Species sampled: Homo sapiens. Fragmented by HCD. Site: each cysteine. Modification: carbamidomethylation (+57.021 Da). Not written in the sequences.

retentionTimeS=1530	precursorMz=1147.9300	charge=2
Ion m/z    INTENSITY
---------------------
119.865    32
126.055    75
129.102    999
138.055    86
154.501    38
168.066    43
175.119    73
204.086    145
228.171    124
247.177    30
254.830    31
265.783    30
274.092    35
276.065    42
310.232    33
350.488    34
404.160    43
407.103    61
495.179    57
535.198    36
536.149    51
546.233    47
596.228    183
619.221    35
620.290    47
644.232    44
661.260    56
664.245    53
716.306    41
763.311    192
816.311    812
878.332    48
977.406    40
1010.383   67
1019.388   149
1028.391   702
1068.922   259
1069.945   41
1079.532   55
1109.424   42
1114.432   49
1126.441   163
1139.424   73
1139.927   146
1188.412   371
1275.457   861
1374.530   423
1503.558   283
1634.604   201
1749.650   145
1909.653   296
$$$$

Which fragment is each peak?
* 175.119 = y1
* 495.179 = y3
* 596.228 = y4
* 816.311 = y6
* 1028.391 = y8
* 1188.412 = y9
* 1275.457 = y10
* 1374.530 = y11
* 1503.558 = y12
* 1634.604 = y13
* 1749.650 = y14
* 1909.653 = y15
* 1019.388 = y16++
* 1068.922 = y17++
* 546.233 = b4
* 661.260 = b5
* 1010.383 = y8-H2O
* 644.232 = b5-NH3
* 1139.424 = parent-NH3++
* 228.171 = internal VK
* 276.065 = internal CD
* 404.160 = internal KCD
* 407.103 = internal CDM
* 535.198 = internal KCDM
* 536.149 = internal CDME
* 1139.927 = parent-NH3++ 13C

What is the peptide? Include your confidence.
(carb)-DVKCDMEVSCPDGYTCCR 0.99

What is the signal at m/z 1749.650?
m/z 1749.650 is y14: the last 14 residues (DMEVSCPDGYTCCR), charge 1+.

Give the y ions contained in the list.
y1, y3, y4, y6, y8, y9, y10, y11, y12, y13, y14, y15, y16 and y17.

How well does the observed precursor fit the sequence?
From the calculated m/z, 1147.9338, an error of -3.3 ppm follows.